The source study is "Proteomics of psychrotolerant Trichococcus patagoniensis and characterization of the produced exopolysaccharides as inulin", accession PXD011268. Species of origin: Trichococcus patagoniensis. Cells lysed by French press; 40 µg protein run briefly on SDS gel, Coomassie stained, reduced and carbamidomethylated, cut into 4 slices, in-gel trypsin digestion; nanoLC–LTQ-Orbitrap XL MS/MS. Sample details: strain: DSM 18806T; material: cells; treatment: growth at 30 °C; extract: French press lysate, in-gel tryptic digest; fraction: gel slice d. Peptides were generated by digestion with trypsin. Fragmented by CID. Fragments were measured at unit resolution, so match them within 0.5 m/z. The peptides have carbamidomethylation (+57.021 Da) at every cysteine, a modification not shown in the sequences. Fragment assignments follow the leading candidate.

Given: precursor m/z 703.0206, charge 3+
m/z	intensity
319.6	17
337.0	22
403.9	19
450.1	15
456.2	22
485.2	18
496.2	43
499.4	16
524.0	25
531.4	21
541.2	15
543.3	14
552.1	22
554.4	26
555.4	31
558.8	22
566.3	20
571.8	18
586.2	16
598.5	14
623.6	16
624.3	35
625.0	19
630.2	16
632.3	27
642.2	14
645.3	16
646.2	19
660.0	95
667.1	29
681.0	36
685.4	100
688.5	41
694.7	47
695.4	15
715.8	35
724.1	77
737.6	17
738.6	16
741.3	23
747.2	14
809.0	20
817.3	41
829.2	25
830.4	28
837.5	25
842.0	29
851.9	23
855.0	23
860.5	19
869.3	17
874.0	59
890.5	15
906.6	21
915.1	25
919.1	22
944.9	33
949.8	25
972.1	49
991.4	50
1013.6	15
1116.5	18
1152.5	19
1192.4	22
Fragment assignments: y6 (632.3) | y9 +NNM (991.4) | y9²⁺ (496.2) | y12²⁺ +ANA (624.3) | y13²⁺ +I (681.0) | y14²⁺ +S (724.1) | y15²⁺ +W (817.3) | y16²⁺ +L (874.0) | b6 (660.0) | b7 +S (747.2) | b11 (1116.5) | b11²⁺ (558.8) | b6-H2O (642.2) | b19-H2O²⁺ (972.1) | b8 or y8-NH3 (860.5)
Candidate sequences: {"SGDTLWSIANANNMTVTALK": "90%"}
Formula: C90H147N25O31S | Mass error: -0.8 ppm | Explained intensity: 34% | Bond coverage: 7 of 19 | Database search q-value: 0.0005 | Protein match: Peptidoglycan hydrolase (C8U37_109147, A0A2T5IKN3) | Protein positions: 447-466 | Stretches of unproven order: S1-T4, A9-A11, N12-M14, T15-K20